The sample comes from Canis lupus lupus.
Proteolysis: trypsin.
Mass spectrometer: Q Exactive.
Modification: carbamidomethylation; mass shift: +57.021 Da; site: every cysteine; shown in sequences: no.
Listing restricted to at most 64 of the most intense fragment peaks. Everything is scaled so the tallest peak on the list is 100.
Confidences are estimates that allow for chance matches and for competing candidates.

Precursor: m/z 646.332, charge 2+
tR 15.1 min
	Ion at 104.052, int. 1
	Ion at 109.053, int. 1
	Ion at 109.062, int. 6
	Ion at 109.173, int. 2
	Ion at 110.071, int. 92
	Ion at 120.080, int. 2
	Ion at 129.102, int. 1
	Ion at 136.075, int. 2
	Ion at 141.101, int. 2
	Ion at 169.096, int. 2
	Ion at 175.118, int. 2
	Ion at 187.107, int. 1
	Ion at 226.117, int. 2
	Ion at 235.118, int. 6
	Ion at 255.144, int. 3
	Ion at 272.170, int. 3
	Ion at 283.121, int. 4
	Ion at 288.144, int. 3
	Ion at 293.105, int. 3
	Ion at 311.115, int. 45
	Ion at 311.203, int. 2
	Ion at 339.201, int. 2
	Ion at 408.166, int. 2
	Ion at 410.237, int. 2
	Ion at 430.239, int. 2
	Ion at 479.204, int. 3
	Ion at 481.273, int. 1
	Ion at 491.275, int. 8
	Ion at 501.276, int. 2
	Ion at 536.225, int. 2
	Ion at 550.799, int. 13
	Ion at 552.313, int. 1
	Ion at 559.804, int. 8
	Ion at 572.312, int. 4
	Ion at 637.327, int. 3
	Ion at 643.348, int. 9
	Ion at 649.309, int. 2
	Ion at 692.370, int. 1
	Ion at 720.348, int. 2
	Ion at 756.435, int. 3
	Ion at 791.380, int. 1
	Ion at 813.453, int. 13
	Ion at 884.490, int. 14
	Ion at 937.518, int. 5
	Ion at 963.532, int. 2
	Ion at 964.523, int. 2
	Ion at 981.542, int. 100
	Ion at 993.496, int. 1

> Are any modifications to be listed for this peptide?
Yes. Mods: acetylation on the N-terminus.

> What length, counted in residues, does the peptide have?
A total of 13 residues.

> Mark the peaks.
104.052 → imm(M)
110.071 → imm(H)
141.101 → int(PA-CO)
169.096 → int(PA)
175.118 → y1
226.117 → int(PAG)
235.118 → int(HP)
255.144 → y2-NH3
272.170 → y2
283.121 → a2
293.105 → b2-H2O
311.115 → b2
339.201 → int(PAGL)
408.166 → b3
410.237 → int(PAGLA)
430.239 → y4
479.204 → b4
481.273 → int(PAGLAA)
491.275 → y11++
501.276 → y5
536.225 → b5
550.799 → y12-H2O++
559.804 → y12++
572.312 → y6
637.327 → parent-H2O++
643.348 → y7
649.309 → b6
720.348 → b7
756.435 → y8
791.380 → b8
813.453 → y9
884.490 → y10
963.532 → y11-H2O
964.523 → y11-NH3
981.542 → y11

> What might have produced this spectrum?
1. [Acetyl]-MHPAGLAAAGTPR, 99%

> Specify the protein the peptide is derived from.
Protein YIF1 (YIF1B, A0A8P0T3B2), residues 1 to 13; it is shared, with other genes numbering 1.

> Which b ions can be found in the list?
b2, b3, b4, b5, b6, b7 and b8.

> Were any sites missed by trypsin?
No site was missed.